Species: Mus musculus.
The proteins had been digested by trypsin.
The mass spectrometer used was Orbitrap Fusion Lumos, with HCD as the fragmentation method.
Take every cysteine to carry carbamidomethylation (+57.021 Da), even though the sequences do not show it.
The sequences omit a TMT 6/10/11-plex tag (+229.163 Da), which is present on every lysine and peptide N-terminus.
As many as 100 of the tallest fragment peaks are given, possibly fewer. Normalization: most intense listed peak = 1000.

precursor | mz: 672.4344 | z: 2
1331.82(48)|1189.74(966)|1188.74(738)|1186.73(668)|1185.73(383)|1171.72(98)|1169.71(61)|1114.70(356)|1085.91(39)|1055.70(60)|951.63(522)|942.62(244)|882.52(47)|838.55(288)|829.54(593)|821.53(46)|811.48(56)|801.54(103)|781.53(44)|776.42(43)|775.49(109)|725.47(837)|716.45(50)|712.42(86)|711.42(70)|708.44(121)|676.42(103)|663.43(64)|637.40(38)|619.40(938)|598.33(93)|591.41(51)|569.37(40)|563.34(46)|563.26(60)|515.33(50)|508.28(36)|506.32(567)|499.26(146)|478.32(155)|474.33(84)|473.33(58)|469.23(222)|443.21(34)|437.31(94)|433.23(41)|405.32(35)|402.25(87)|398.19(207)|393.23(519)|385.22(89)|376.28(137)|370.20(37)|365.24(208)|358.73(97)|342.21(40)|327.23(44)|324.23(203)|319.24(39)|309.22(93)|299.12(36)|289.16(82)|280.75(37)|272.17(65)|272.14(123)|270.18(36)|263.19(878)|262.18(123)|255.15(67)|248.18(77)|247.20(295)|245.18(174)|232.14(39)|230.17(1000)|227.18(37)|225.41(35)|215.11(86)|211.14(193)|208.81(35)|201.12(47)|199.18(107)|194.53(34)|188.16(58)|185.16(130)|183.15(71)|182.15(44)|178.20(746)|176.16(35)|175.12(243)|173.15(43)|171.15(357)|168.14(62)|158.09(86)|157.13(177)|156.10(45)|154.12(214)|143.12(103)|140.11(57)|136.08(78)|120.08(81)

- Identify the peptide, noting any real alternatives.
  YLLPLILGGR, very high

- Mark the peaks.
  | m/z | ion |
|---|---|
| 136.08 | immonium Y |
| 158.09 | y(1)-NH3 |
| 175.12 | y(1) |
| 215.11 | y(2)-NH3 |
| 230.17 | cleaved tag |
| 232.14 | y(2) |
| 272.14 | y(3)-NH3 |
| 289.16 | y(3) |
| 324.23 | int. LLP |
| 365.24 | a(1) |
| 385.22 | y(4)-NH3 |
| 393.23 | b(1) |
| 402.25 | y(4) |
| 437.31 | int. LLPL |
| 478.32 | a(2) |
| 506.32 | b(2) |
| 515.33 | y(5) |
| 591.41 | a(3) |
| 619.40 | b(3) |
| 663.43 | p-H2O++ |
| 708.44 | y(7)-NH3 |
| 716.45 | b(4) |
| 725.47 | y(7) |
| 801.54 | a(5) |
| 821.53 | y(8)-NH3 |
| 829.54 | b(5) |
| 838.55 | y(8) |
| 942.62 | b(6) |
| 951.63 | y(9) |
| 1055.70 | b(7) |
Probably mixed in: FSVLVPLLAR [z=2] - b(3) 563.34, y(5) 569.37, b(4) 676.42, b(5) 775.49, y(7) 781.53